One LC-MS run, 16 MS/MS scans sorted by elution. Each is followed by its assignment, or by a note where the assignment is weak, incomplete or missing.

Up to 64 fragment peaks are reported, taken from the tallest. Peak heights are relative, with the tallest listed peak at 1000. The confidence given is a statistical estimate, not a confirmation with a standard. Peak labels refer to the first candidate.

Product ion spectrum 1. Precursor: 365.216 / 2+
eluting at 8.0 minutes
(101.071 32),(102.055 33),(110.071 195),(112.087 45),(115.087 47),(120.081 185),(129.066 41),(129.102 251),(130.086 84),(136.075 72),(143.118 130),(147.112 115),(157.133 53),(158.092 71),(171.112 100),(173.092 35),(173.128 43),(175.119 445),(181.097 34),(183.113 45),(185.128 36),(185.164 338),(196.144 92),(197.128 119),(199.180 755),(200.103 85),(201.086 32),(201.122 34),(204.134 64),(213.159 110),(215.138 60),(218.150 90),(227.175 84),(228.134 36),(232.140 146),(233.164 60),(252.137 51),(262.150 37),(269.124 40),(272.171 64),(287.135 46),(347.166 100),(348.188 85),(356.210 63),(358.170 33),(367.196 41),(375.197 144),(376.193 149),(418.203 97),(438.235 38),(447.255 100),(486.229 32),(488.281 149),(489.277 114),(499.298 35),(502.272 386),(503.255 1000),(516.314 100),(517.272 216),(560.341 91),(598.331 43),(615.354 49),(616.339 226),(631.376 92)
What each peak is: 112.087 (immonium R-NH3); 158.092 (y1-NH3); 175.119 (y1); 199.180 (a2); 200.103 (int. GAA); 227.175 (b2); 287.135 (y2-NH3); 356.210 (p-H2O²⁺); 358.170 (y3-NH3); 375.197 (y3); 486.229 (y5-NH3); 503.255 (y5); 616.339 (y6)
Best match: LIGAAQ[Deamidated]R [95%]

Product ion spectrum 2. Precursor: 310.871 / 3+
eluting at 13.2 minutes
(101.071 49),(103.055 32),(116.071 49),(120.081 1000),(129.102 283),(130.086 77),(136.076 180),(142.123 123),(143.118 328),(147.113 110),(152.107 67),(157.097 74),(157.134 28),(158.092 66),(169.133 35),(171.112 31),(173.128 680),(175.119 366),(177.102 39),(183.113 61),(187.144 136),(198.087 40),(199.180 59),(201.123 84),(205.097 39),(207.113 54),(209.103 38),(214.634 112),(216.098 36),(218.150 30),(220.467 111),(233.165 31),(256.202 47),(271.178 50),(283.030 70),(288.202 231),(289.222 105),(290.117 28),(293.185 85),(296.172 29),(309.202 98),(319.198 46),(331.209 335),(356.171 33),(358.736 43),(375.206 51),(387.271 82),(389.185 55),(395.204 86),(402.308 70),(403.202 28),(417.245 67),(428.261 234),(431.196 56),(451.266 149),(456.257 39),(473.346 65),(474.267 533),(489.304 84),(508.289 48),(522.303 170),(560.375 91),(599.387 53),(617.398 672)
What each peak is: 129.102 (y1-H2O); 130.086 (y1-NH3); 147.113 (y1); 187.144 (a2); 289.222 (y2); 309.202 (y6²⁺); 358.736 (y7²⁺); 402.308 (y3); 473.346 (y4); 560.375 (y5); 599.387 (y6-H2O); 617.398 (y6)
Best match: LTVGSALK[Methyl]K [90%]

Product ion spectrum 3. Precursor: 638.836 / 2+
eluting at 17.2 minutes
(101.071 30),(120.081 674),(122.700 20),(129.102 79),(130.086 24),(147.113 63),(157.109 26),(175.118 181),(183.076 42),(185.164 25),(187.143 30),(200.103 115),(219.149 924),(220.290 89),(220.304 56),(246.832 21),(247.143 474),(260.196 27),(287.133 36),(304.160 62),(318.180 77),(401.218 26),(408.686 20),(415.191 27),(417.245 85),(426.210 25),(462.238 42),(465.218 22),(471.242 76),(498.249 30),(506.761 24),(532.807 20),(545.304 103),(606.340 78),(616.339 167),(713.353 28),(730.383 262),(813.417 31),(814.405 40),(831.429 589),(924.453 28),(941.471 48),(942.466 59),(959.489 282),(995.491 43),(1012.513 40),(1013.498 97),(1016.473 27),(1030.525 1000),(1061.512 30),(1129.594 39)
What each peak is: -
Best match: not identified

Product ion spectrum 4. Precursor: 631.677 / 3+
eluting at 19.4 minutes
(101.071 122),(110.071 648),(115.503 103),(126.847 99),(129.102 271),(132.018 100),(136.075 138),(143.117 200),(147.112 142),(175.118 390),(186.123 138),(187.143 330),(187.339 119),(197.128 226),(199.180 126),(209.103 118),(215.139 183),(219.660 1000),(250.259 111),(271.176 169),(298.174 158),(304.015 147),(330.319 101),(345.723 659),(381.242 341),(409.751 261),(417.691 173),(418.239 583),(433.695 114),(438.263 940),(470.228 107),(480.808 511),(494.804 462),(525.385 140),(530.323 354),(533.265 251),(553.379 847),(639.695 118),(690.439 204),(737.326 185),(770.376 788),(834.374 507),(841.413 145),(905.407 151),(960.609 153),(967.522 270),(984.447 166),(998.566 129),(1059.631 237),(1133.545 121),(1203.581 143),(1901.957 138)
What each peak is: 110.071 (immonium H); 175.118 (y1); 209.103 (int. HA); 345.723 (b6²⁺); 381.242 (b7²⁺); 409.751 (b8²⁺); 417.691 (y8²⁺); 418.239 (y4); 438.263 (b9²⁺); 494.804 (b10²⁺); 525.385 (a5); 530.323 (b11²⁺); 533.265 (y5); 553.379 (b5); 690.439 (b6); 737.326 (y7); 770.376 (y8-CH4SO); 834.374 (y8); 841.413 (y9-CH4SO); 905.407 (y9); 1059.631 (b11); 1203.581 (y13)
Best match: RVAIIHAGGLAPGM[Oxidation]N[Deamidated]TAAR [65%]; RVAIIHAGGLAP[Oxidation]GMN[Deamidated]TAAR [35%]

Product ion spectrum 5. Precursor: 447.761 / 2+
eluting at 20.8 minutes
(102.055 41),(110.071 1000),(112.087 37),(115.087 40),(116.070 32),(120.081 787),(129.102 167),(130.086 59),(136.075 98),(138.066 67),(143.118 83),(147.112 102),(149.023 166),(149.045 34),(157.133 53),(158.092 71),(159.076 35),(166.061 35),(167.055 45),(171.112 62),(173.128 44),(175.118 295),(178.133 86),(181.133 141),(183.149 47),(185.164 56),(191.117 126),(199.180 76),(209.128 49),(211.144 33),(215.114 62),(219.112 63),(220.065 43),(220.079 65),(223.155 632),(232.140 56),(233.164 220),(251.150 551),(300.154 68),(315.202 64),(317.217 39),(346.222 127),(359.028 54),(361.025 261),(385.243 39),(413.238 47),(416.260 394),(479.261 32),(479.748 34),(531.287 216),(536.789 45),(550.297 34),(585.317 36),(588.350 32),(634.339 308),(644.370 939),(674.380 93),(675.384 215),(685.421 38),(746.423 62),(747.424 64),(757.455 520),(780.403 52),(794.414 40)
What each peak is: 110.071 (immonium H); 112.087 (immonium R-NH3); 158.092 (y1-NH3); 159.076 (int. AS); 175.118 (y1); 223.155 (a2); 251.150 (b2); 346.222 (b3-H2O); 531.287 (y5); 644.370 (y6); 757.455 (y7)
Best match: HIITPASR [40%]; LHLEINR [20%]

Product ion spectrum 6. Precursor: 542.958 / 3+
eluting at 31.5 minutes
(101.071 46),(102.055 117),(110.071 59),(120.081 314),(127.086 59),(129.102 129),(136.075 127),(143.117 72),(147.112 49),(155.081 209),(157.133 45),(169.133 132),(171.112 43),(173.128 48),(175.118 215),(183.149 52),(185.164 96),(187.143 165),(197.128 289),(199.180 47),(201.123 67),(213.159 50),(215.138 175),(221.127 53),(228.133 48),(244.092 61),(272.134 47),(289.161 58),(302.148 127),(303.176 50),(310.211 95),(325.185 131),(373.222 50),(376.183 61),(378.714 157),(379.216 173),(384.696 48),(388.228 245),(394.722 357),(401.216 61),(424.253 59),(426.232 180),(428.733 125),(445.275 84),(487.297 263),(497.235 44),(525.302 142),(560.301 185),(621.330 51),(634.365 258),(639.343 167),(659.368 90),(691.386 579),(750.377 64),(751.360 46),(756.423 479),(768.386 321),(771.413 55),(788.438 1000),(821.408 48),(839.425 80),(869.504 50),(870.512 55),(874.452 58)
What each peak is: -
Best match: none found

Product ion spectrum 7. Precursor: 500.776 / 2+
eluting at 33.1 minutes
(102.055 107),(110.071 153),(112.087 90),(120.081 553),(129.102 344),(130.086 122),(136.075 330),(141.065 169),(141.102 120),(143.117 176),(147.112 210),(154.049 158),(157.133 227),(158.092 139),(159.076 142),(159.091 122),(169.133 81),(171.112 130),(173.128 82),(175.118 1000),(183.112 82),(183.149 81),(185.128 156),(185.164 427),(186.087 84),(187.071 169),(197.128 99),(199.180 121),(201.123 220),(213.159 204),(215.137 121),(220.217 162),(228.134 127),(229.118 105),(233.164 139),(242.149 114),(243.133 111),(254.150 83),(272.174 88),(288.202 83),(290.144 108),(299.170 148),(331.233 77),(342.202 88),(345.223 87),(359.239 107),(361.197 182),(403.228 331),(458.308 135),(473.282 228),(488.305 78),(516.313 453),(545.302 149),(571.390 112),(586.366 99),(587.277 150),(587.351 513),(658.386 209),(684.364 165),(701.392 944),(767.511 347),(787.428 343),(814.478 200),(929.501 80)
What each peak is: 112.087 (immonium R-NH3); 158.092 (y1-NH3); 159.076 (a2); 175.118 (y1); 187.071 (b2); 290.144 (y2); 299.170 (int. INA); 342.202 (int. LLD); 403.228 (y3); 516.313 (y4); 587.351 (y5); 684.364 (y6-NH3); 701.392 (y6); 814.478 (y7); 929.501 (y8)
Best match: AN[Deamidated]INALLDR [99%]

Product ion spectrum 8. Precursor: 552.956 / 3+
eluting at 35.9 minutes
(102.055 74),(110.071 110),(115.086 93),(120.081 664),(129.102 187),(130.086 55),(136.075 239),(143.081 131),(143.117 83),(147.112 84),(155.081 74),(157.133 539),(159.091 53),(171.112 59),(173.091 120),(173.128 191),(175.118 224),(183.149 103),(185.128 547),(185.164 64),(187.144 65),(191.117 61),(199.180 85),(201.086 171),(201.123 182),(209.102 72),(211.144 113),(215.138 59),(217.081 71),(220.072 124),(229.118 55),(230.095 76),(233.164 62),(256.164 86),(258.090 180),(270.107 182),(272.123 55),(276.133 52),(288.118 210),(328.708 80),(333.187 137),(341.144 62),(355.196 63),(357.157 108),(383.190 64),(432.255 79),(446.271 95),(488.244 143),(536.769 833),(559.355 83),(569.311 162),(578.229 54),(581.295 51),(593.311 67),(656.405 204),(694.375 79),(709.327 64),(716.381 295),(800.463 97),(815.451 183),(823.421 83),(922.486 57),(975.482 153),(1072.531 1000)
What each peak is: 102.055 (immonium E); 129.102 (y1-H2O); 130.086 (y1-NH3); 147.112 (y1); 355.196 (y3-H2O); 536.769 (y9²⁺); 593.311 (y10²⁺); 1072.531 (y9)
Best match: ANVNALLDRAEDPEK as its M+2 isotope [65%]

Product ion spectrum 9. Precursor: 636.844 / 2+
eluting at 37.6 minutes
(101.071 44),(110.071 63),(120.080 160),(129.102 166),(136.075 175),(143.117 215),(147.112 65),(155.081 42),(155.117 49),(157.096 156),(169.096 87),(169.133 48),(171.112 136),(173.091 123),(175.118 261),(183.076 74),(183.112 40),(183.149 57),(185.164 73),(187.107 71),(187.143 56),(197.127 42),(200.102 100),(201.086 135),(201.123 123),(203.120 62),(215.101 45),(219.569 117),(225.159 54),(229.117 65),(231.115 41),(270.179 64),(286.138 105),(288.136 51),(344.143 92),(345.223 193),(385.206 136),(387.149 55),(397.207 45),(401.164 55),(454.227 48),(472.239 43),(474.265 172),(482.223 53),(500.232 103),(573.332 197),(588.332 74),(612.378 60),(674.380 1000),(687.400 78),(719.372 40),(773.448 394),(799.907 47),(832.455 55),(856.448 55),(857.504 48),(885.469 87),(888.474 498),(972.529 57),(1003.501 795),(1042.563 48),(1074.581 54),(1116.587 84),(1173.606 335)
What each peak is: -
Best match: unidentified

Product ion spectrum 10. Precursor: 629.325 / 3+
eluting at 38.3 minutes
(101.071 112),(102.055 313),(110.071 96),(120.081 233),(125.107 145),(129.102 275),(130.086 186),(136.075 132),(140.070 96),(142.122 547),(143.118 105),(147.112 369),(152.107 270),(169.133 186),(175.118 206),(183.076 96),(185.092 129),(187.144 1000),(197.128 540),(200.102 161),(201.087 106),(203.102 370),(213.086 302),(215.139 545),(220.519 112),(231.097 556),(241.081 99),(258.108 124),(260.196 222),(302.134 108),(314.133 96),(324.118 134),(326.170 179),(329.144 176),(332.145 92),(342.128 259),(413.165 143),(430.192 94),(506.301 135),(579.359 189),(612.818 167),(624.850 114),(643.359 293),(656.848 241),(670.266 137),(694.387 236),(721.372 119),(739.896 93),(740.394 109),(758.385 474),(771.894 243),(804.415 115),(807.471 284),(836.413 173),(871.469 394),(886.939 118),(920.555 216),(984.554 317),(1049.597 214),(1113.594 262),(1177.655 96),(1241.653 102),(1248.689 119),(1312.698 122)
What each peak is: -
Best match: unidentified

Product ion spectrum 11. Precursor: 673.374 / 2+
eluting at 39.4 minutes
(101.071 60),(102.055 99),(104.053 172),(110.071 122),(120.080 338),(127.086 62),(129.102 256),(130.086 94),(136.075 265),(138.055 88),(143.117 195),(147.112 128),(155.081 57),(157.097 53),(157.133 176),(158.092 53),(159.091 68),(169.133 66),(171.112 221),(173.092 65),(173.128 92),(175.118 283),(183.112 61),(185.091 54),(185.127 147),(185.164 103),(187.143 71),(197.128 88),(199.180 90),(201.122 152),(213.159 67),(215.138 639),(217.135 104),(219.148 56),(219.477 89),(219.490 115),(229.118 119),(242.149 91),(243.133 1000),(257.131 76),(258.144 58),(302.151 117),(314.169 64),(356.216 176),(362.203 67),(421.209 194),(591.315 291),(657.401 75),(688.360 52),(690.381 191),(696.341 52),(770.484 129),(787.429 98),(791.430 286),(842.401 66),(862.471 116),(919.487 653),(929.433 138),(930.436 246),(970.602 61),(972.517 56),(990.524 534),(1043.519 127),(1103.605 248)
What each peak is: 102.055 (immonium E); 104.053 (immonium M); 129.102 (y1-H2O); 130.086 (y1-NH3); 143.117 (int. GI-CO); 147.112 (y1); 155.081 (int. AT-H2O); 157.097 (int. VG); 157.133 (int. LA-CO); 171.112 (int. GI); 173.092 (int. AT); 173.128 (int. TV-CO); 183.112 (int. TV-H2O); 185.127 (int. LA); 201.122 (int. TV); 215.138 (a2); 242.149 (int. LAG); 243.133 (b2); 258.144 (int. TVG); 302.151 (int. GIM); 314.169 (int. ELA); 356.216 (b3); 421.209 (y3); 591.315 (y5); 690.381 (y6); 791.430 (y7); 862.471 (y8); 919.487 (y9); 972.517 (y10-H2O); 990.524 (y10); 1103.605 (y11)
Best match: LELAGATVGIME[Methyl]K [70%]

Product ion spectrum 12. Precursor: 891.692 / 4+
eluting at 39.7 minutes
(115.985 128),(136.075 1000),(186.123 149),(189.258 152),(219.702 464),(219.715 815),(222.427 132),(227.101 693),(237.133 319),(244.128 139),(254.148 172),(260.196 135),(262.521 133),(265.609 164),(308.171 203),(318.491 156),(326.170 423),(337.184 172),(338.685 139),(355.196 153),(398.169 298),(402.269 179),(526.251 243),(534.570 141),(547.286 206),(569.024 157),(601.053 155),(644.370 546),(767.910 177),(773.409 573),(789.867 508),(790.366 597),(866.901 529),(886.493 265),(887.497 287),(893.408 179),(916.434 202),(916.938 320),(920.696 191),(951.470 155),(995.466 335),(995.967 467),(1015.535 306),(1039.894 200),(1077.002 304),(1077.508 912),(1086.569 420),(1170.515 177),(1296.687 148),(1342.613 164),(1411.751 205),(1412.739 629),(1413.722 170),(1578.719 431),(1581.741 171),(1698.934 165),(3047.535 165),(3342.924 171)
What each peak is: -
Best match: no peptide assigned

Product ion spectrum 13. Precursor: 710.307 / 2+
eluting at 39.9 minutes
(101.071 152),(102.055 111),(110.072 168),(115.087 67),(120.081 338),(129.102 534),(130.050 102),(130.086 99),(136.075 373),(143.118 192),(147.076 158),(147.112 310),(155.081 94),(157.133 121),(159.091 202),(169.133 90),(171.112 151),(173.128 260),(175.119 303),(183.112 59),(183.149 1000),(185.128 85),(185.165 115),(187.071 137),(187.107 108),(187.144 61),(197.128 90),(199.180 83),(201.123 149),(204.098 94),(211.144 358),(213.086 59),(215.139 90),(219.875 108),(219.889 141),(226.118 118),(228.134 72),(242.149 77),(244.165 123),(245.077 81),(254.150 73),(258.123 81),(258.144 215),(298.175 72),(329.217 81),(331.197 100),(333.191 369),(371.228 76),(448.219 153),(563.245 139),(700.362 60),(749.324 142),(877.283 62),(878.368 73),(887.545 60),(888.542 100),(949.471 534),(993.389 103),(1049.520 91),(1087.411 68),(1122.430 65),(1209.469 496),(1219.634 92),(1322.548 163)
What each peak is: 102.055 (immonium E); 129.102 (y1-H2O); 130.086 (y1-NH3); 147.112 (y1); 159.091 (immonium W); 183.149 (a2); 211.144 (b2); 298.175 (b3); 333.191 (y2); 448.219 (y3); 563.245 (y4); 749.324 (y5); 878.368 (y6); 993.389 (y7); 1087.411 (b9); 1122.430 (y8); 1209.469 (y9); 1322.548 (y10)
Best match: PLSEDEWDDWK [99%]

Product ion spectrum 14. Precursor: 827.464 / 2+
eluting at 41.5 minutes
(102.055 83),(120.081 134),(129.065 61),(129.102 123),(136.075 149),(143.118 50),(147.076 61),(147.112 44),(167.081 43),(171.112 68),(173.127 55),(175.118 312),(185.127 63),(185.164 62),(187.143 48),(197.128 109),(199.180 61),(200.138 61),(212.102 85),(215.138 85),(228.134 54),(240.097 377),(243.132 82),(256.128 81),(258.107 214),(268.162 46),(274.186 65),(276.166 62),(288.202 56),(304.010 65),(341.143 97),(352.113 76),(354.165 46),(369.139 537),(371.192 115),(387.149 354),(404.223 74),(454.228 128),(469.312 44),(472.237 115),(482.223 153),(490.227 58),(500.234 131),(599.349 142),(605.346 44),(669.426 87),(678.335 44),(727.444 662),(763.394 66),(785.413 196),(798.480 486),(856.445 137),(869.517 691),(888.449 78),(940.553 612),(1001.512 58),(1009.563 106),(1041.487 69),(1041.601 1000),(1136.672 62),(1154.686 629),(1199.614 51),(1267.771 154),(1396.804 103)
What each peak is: -
Best match: unassigned

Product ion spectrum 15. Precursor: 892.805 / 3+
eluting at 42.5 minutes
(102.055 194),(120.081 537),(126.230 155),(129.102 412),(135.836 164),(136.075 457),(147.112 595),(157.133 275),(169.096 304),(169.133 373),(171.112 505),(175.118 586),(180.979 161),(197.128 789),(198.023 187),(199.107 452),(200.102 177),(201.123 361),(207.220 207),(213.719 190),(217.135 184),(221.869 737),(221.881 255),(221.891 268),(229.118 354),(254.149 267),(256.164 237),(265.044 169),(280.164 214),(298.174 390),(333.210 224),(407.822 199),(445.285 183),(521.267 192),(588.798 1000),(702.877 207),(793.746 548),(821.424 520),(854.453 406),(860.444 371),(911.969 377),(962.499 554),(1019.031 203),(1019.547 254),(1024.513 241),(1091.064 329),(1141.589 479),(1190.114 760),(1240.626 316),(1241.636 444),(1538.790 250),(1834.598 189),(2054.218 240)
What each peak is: 102.055 (immonium E); 120.081 (immonium F); 129.102 (y1-H2O); 147.112 (y1); 169.133 (a2); 197.128 (b2); 280.164 (b3-H2O); 298.174 (b3); 333.210 (y3); 793.746 (y22³⁺); 854.453 (b9); 911.969 (y16²⁺); 962.499 (y17²⁺); 1019.031 (y18²⁺); 1091.064 (y20²⁺); 1141.589 (y21²⁺); 1190.114 (y22²⁺); 1240.626 (y23²⁺)
Best match: VPTPTGSLTDLTFQAEK[Methyl]EVSVESVK [10%]; VPTPTGSLTD[Methyl]LTFQAEKEVSVESVK [10%]; VPTPTGSLTDLTFQAE[Methyl]KEVSVESVK [5%]; VPTPTGSLTDLTFQAEKE[Methyl]VSVESVK [5%]

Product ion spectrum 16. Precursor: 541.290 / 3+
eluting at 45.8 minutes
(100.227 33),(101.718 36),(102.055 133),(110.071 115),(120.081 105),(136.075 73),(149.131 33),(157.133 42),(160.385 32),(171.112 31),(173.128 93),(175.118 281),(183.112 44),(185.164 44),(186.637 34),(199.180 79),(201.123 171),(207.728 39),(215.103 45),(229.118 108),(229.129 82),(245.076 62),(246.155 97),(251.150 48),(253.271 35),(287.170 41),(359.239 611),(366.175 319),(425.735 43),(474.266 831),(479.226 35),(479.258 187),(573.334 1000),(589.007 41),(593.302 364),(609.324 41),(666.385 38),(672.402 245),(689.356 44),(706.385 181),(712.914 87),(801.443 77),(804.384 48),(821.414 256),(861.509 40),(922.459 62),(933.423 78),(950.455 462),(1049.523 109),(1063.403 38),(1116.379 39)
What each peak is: -
Best match: no peptide assigned

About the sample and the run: Calculus prewashed and demineralised in EDTA or HCl; pellet extracted with GuHCl; soluble/insoluble fractions processed by 3 kDa ultrafiltration, acetone precipitation or SP3 beads; reduced, alkylated, trypsin digested, C18 zip-tip desalted; LC-MS/MS on Orbitrap Elite or Q Exactive. Digestion of the proteins employed trypsin.